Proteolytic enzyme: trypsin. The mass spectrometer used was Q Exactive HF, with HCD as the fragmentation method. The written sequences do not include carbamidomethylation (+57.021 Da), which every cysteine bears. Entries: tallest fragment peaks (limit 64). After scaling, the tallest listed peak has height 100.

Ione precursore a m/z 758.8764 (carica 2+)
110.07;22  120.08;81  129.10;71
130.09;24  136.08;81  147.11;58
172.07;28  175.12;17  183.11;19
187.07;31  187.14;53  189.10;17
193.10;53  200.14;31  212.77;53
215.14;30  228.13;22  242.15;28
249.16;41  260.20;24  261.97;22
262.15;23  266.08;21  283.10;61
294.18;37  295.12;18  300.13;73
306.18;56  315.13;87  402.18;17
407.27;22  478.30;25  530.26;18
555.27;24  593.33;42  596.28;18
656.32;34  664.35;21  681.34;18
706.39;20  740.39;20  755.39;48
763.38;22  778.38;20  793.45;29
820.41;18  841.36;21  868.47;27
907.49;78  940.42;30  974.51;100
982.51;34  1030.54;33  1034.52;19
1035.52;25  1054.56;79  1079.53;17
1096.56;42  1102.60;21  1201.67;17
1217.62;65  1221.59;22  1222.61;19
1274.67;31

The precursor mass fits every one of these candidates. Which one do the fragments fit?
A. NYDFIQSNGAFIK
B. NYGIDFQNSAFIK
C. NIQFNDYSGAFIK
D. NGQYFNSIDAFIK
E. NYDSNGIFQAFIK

Chosen: D (NGQYFNSIDAFIK). Matching the b and y ions to the spectrum gives 4 for A, 4 for B, 5 for C, 11 for D and 4 for E.

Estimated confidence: firm
Fragment assignments: 120.08 is imm. F; 136.08 is imm. Y; 1054.56 is y9; 907.49 is y8; 300.13 is b3; 129.10 is y1-18; 1217.62 is y10; 283.10 is b3-17; 147.11 is y1; 593.33 is y5; 793.45 is y7; 172.07 is b2; 478.30 is y4; 130.09 is y1-17; 260.20 is y2; 407.27 is y3; 664.35 is y11-18^2+